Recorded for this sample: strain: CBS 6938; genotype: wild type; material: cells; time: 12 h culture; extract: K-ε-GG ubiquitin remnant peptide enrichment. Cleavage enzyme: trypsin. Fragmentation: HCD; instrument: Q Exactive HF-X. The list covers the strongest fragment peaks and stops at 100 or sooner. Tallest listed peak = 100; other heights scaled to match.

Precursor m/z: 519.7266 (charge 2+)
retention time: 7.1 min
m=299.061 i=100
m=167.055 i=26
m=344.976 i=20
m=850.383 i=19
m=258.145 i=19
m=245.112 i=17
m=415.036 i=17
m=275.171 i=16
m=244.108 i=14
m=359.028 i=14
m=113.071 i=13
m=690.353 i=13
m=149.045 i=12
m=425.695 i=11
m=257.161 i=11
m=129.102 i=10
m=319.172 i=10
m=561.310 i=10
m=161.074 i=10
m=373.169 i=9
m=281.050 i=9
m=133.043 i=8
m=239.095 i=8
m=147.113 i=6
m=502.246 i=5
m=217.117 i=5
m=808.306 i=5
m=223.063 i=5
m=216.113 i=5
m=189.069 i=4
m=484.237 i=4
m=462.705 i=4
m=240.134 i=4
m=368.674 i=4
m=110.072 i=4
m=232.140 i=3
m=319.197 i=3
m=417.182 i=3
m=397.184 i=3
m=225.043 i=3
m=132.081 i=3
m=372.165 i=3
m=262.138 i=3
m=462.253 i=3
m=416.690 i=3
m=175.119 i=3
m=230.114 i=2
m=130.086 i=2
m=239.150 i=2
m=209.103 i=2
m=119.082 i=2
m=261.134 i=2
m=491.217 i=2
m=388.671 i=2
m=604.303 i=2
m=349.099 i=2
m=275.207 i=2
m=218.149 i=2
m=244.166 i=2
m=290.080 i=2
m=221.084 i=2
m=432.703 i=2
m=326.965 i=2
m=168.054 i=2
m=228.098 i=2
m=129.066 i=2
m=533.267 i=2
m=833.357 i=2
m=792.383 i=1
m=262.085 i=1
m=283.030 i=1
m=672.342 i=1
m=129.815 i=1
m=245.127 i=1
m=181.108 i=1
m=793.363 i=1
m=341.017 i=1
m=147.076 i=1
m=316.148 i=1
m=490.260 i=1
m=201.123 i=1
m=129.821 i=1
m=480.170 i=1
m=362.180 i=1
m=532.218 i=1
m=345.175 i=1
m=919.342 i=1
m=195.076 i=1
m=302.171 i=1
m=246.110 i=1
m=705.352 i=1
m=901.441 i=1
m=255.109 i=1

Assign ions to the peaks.
mz,ion
175.119,y1+
232.140,y2+
319.172,y3+
561.310,y4+
690.353,y5+
850.383,y6+
425.695,y6++
491.217,y7++
189.069,b2+
349.099,b3+
672.342,y5-H2O+
833.357,y6-NH3+
416.690,y6-H2O++
417.182,y6-NH3++
161.074,a2+
133.043,immonium C(cam)

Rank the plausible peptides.
GMC[Carbamidomethyl]EK[GG]SGR
Est. probability: 0.99

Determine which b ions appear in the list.
b2 and b3.